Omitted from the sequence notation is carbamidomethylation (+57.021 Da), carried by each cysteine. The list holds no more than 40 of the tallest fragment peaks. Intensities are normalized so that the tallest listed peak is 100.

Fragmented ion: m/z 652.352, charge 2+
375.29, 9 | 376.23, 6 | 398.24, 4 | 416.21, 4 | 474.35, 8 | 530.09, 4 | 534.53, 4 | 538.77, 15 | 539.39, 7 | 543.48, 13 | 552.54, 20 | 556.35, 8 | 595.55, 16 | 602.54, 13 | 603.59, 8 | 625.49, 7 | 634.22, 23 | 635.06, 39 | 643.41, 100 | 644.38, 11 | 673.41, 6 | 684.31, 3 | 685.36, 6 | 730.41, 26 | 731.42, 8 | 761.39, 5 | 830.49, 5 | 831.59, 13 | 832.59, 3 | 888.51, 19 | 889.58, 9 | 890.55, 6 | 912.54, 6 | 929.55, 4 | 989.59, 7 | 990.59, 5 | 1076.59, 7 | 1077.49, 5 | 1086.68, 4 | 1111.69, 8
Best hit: VTNTGTGAQVTVR
Estimated confidence: very high
Share of listed intensity explained: 66%; Bonds covered: 9 of 12; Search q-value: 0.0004
Identified fragments: 375.29 -> y3+, 398.24 -> b4-H2O+, 416.21 -> b4+, 474.35 -> y4+, 543.48 -> y11-H2O++, 552.54 -> y11++, 556.35 -> b6-H2O+, 602.54 -> y5+, 643.41 -> p-H2O++, 673.41 -> y6+, 684.31 -> b8-H2O+, 685.36 -> b8-NH3+, 730.41 -> y7+, 731.42 -> y7+ isotope, 830.49 -> b9+, 831.59 -> y8+, 832.59 -> y8+ isotope, 888.51 -> y9+, 889.58 -> y9+ isotope, 912.54 -> b10-NH3+, 929.55 -> b10+, 989.59 -> y10+, 990.59 -> y10+ isotope, 1086.68 -> y11-NH3+, 1111.69 -> b12-H2O+

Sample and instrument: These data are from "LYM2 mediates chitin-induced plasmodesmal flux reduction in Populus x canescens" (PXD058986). Sample organism: Populus tremula x Populus alba. Sample details: strain: INRA 717-1B4; material: leaf; extract: chitin bead affinity pull-down, SDS-PAGE gel slice in-gel tryptic digest. The proteins were cleaved with trypsin. Measured on LTQ Orbitrap Velos. Expect fragment mass errors of up to 0.5 m/z.